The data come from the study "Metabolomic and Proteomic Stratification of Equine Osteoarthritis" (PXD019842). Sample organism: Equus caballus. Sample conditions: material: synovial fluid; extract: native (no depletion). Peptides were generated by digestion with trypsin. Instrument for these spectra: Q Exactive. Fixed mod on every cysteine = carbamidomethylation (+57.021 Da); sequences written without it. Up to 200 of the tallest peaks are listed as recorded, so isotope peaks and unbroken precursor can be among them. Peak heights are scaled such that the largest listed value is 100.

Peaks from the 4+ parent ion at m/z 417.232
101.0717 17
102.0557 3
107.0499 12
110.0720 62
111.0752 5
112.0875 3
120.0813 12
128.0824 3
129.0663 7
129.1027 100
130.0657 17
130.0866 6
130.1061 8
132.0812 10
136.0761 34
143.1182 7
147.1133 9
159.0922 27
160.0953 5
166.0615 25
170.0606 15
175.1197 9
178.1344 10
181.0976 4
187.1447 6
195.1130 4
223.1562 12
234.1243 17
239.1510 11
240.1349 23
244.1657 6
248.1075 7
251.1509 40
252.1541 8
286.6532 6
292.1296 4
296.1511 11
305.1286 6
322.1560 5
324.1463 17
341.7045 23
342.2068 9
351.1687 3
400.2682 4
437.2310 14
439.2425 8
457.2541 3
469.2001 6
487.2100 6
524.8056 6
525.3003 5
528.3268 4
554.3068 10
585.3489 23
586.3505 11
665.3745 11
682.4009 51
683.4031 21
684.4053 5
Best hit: LHWYQQKPGQRPK
Match confidence: confident, 99%
Close rivals: none
Mods: none | Chemical formula: C77H116N24O18 | Calculated mass: 1664.8899 Da | Matched intensity: 70% | Bond coverage: 8 of 12 | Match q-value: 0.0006 | From protein: Ig-like domain-containing protein (F6TED1) | Taxon: Equus caballus | Neutral mass: 1664.899 Da | Cleavage: one end was not made by the enzyme | Residues the ladder does not order: L1-H2, Y4-K7
Annotated peaks: 147.1133 (y1) | 244.1657 (y2) | 400.2682 (y3) | 528.3268 (y4) | 585.3489 (y5) | 682.4009 (y6) | 341.7045 (y6^2+) | 251.1509 (b2) | 437.2310 (b3) | 129.1027 (y1-H2O) | 130.0866 (y1-NH3) | 665.3745 (y6-NH3) | 525.3003 (y9-NH3^2+) | 223.1562 (a2) | 292.1296 (int YQ) | 296.1511 (int HW-CO) | 324.1463 (int HW) | 439.2425 (int PGQR) | 487.2100 (int HWY) | 101.0717 (immonium Q) | 110.0720 (immonium H) | 112.0875 (immonium R-NH3) | 136.0761 (immonium Y) | 159.0922 (immonium W) | 111.0752 (immonium H iso1) | 130.1061 (y1-H2O iso1) | 160.0953 (immonium W iso1) | 252.1541 (b2 iso1) | 342.2068 (y6^2+ iso1) | 586.3505 (y5 iso1) | 683.4031 (y6 iso1) | 684.4053 (y6 iso2)